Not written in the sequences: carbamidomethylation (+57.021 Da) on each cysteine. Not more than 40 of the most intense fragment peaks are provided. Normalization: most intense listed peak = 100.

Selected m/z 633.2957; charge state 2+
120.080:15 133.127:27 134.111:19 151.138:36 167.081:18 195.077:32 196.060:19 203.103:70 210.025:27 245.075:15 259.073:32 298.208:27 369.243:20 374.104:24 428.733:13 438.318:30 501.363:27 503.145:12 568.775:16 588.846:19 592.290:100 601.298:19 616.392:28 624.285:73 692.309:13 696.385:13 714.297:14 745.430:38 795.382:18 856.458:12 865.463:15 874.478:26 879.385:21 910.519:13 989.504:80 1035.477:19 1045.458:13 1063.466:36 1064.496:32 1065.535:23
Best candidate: EM(+15.99)DEEDK(+4.03)AFK(+4.03)
Conf.: 99%
Modifications: oxidation on M2, a SILAC label on K7 and a SILAC label on K10
Chemical formula: C52H72[2H]8N12O22S
Theoretical neutral mass: 1264.5733 Da
Backbone bonds with an ion: 9 of 9
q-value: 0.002
From protein: Translation machinery-associated protein 7 (TMA7, Q9Y2S6)
Species: Homo sapiens
Neutral mass: 1264.577 Da
Assignments: 120.080 [imm F] | 133.127 [y1-H2O] | 134.111 [y1-NH3] | 151.138 [y1] | 245.075 [internal DE] | 259.073 [b2-H2O] | 298.208 [y2] | 369.243 [y3] | 374.104 [b3-H2O] | 428.733 [y7-H2O²⁺] | 501.363 [y4] | 503.145 [b4-H2O] | 568.775 [y9²⁺] | 601.298 [precursor-CH4SO²⁺] | 616.392 [y5] | 624.285 [precursor-H2O²⁺] | 745.430 [y6] | 856.458 [y7-H2O] | 874.478 [y7] | 989.504 [y8]

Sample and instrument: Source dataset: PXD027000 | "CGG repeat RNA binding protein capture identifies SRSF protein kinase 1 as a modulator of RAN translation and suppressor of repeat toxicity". Organism of origin: Homo sapiens. Triplex SILAC HEK293T, PP7-tagged RNA baits captured with PCP-3xFLAG on M2 FLAG beads; on-bead DTT reduction and trypsin digestion; 50 cm PepMap C18 nano-LC, 180 min gradient; Orbitrap Fusion. Sample conditions: strain: HEK293T; material: cells; extract: FLAG pull-down of PP7-tagged RNA. Enzyme: trypsin. The fragmentation method was HCD, and the measurements were made on Orbitrap Fusion.